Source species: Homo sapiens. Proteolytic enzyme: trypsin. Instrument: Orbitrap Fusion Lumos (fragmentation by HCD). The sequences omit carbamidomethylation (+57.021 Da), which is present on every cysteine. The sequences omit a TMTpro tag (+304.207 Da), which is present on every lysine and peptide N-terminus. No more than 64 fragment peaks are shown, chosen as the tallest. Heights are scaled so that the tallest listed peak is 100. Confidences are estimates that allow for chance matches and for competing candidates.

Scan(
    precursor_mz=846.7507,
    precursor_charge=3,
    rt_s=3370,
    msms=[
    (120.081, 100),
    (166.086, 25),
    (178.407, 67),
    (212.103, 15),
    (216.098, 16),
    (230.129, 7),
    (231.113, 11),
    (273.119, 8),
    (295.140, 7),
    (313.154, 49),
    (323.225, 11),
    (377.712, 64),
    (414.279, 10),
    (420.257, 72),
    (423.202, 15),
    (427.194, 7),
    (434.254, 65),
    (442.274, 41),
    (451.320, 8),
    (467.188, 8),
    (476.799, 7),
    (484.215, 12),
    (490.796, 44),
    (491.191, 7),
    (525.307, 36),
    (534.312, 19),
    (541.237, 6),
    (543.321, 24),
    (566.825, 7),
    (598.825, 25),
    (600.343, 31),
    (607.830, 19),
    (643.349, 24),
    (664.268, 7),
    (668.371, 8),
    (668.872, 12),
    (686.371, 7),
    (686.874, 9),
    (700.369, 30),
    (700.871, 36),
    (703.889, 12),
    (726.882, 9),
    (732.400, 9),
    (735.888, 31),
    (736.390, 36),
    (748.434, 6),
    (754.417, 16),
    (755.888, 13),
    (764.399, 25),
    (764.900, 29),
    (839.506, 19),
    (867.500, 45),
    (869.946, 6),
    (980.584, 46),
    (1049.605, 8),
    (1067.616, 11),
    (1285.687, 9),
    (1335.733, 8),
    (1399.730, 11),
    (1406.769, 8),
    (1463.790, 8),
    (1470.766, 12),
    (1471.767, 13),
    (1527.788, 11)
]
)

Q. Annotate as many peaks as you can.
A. 166.086 -> y1, 313.154 -> y2, 442.274 -> b1, 543.321 -> b2, 600.343 -> b3, 754.417 -> b5, 377.712 -> b5 2+, 867.500 -> b6, 434.254 -> b6 2+, 980.584 -> b7, 490.796 -> b7 2+, 1067.616 -> b8, 534.312 -> b8 2+, 607.830 -> b9 2+, 1285.687 -> b10, 643.349 -> b10 2+, 1399.730 -> b11, 700.369 -> b11 2+, 1470.766 -> b12, 735.888 -> b12 2+, 1527.788 -> b13, 764.399 -> b13 2+, 869.946 -> b15 2+, 423.202 -> y3-H2O, 525.307 -> b2-H2O, 1049.605 -> b8-H2O, 598.825 -> b9-H2O 2+, 1335.733 -> b11-CH4SO, 1406.769 -> b12-CH4SO, 726.882 -> b12-H2O 2+, 1463.790 -> b13-CH4SO, 755.888 -> b13-NH3 2+, 414.279 -> a1, 839.506 -> a6, 212.103 -> int PN, 216.098 -> int NT, 273.119 -> int TNG, 427.194 -> int PNTN, 484.215 -> int PNTNG, 120.081 -> immonium F, 700.871 -> b11 2+ M+1, 736.390 -> b12 2+ M+1, 764.900 -> b13 2+ M+1, 1471.767 -> b12 M+1

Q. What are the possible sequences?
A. HTGPGILSM[Oxidation]ANAGPNTNGSQFF - very strong

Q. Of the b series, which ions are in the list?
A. b1, b2, b3, b5, b6, b7, b8, b9, b10, b11, b12, b13 and b15.

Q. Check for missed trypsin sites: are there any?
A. Missed cleavages: none.

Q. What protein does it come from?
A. Peptidyl-prolyl cis-trans isomerase A (PPIA, P62937), residues 92 to 113.

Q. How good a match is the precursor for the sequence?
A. The calculated m/z comes out at 846.7504, for an error of +0.4 ppm.